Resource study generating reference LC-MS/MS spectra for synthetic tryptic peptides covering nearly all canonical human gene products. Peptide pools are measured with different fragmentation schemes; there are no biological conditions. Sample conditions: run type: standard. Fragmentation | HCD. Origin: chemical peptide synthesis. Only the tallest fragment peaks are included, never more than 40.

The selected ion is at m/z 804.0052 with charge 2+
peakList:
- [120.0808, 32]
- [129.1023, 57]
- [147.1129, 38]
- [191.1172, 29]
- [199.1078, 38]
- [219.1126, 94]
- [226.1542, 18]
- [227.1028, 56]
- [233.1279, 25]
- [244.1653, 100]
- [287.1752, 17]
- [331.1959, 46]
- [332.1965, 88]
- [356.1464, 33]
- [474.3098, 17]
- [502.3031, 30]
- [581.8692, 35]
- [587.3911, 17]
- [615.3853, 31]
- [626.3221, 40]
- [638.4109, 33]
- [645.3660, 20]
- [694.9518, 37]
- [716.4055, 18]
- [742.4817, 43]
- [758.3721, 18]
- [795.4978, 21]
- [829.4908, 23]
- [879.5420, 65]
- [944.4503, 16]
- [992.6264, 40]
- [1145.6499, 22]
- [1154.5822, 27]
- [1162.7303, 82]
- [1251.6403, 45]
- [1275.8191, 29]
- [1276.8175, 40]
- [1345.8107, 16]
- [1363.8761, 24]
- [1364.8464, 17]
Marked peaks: y1 +K = 147.1129, y2 +P = 244.1653, y3 +S = 331.1959, y7 = 742.4817, y8 +H = 879.5420, y9 +L = 992.6264, y11 +GL = 1162.7303, y11²⁺ = 581.8692, y12 +L = 1275.8191, y12²⁺ = 638.4109, y13²⁺ +L = 694.9518, b2 +AF = 219.1126, b3 +L = 332.1965, b5 +LG = 502.3031, b6 +L = 615.3853, b12 = 1276.8175, y1-H2O = 129.1023, y2-H2O = 226.1542, a2 = 191.1172, a5 = 474.3098, a6 = 587.3911, p-NH3²⁺ = 795.4978, imm F = 120.0808
Hits:
* AFLLGLLHGKILSPK (confidence 99%)
Chemical formula: C78H131N19O17
Precursor mass error: -0.7 ppm
Bonds covered: 10 of 14
Measured neutral mass: 1605.996 Da